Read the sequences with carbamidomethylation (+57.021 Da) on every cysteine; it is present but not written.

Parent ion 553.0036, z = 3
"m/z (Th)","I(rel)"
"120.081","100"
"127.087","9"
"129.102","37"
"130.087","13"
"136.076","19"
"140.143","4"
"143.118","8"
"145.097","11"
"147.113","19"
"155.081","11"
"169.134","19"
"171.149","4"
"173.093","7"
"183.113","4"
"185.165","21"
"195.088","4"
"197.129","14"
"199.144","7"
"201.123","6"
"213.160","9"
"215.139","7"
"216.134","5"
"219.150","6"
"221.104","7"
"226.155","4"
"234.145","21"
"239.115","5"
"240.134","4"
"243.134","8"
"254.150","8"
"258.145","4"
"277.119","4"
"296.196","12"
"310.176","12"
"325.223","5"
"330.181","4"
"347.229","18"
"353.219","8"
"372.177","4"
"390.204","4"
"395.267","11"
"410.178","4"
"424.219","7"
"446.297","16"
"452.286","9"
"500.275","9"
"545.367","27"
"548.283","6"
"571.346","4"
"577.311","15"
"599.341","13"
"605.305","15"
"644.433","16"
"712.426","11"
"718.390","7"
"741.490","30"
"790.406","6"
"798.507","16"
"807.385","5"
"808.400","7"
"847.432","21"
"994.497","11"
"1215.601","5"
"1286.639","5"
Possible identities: {"IVKEEIFGPVVVISK": "99%"}
Modified residues: none | Elemental formula: C79H133N17O21 | Theoretical neutral mass: 1655.9862 Da | Error: +1.7 ppm | Intensity explained: 72% | Cleavages seen: 11 of 14 | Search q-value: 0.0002
Peaks accounted for:
120.081: imm. F
127.087: internal-GP-CO
129.102: y1-H2O
130.087: y1-NH3
147.113: y1
155.081: internal-GP
169.134: internal-PV-CO
171.149: internal-VV-CO
183.113: internal-IS-H2O
185.165: a2
197.129: internal-PV
199.144: internal-VV
201.123: internal-IS
213.160: b2
215.139: y4-NH3++
216.134: y2-H2O
234.145: y2
240.134: internal-KE-H2O
243.134: internal-EI
254.150: internal-GPV
258.145: internal-KE
296.196: internal-PVV
347.229: y3
353.219: internal-GPVV
372.177: internal-EEI
390.204: internal-EIF
395.267: internal-PVVV
446.297: y4
452.286: b4-H2O
500.275: internal-KEEI
545.367: y5
571.346: a5
599.341: b5
644.433: y6
712.426: b6
741.490: y7
798.507: y8

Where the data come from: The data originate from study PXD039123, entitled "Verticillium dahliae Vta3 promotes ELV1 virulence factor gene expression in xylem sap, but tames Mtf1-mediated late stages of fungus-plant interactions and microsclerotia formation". Organism of origin: Verticillium dahliae JR2. Cleaved with trypsin. These spectra were measured on Q Exactive HF. Note that fragments of known charge are reported as if singly charged.